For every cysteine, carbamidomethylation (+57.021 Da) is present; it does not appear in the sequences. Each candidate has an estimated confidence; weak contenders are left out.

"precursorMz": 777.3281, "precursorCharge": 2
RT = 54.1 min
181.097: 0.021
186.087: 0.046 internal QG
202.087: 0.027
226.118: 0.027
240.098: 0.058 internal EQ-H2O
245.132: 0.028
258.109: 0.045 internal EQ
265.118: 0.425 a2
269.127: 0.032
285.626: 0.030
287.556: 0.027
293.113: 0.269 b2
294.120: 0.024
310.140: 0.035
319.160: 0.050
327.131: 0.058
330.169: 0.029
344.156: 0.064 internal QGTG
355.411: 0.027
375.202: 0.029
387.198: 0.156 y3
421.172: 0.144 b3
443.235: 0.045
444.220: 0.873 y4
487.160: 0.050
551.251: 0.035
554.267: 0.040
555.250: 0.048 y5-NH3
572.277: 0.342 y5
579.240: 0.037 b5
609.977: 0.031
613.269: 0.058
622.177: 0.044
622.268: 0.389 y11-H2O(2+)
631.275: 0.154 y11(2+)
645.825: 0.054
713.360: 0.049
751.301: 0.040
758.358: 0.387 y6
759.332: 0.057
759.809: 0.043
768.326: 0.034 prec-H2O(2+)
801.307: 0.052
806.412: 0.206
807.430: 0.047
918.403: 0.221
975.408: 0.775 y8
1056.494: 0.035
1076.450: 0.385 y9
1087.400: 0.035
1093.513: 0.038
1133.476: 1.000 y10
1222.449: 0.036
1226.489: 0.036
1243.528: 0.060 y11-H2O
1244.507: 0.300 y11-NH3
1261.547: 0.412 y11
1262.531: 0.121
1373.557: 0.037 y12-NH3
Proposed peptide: YEQGTGCWQGPN[Deamidated]R - 0.99
Molecular formula: C65H92N20O23S; Mass error: +3.3 ppm; Bonds covered: 8 of 12; Source protein: Glucosidase 2 subunit beta (PRKCSH, P14314); Species: Homo sapiens; Observed mass: 1552.642 Da; Residues whose order the peaks leave open: Y1-E2, G6-C7, P11-R13

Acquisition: The origin of the sample is Homo sapiens. Sample conditions: run type: fraction series; material: cell lysate tryptic digest; method: 2D SCX-RP UHPLC-MS/MS, long gradients; fraction: SCX 20 mM salt step. The digest was prepared with trypsin. Method used for fragmentation: HCD.